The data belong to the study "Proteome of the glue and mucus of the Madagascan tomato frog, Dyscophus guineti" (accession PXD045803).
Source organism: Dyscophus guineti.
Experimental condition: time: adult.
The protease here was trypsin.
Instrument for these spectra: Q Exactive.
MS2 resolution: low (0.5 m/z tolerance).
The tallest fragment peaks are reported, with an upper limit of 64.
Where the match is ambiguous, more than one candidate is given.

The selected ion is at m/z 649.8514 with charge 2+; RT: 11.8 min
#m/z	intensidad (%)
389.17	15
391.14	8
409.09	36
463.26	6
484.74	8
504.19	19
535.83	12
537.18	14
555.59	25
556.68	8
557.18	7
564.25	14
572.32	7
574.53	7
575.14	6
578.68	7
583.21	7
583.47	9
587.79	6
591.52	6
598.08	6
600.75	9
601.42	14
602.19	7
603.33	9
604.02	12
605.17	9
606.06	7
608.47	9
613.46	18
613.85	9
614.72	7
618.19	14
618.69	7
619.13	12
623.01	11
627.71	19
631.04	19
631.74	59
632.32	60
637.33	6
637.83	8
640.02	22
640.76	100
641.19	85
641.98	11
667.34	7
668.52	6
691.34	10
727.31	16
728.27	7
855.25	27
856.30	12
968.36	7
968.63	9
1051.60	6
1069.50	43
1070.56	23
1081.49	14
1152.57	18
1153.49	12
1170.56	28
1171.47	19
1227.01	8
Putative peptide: KTTIQYTSGTAK
Chance of being right: 0.99
Calculated monoisotopic mass: 1297.6878 Da
Bond coverage: 9 of 11
Source protein: PRIT domain-containing protein (A0AAU7BBB6)
Residues: 2880-2891
Observed mass: 1297.688 Da
Annotated peaks: {"463.26": "y5", "484.74": "y9++", "564.25": "y6", "572.32": "b5", "640.76": "precursor-H2O++", "727.31": "y7", "728.27": "y7 iso1", "855.25": "y8", "856.30": "y8 iso1", "968.36": "y9", "1051.60": "y10-H2O", "1069.50": "y10", "1070.56": "y10 iso1", "1081.49": "b10", "1152.57": "b11", "1170.56": "y11", "1171.47": "y11 iso1"}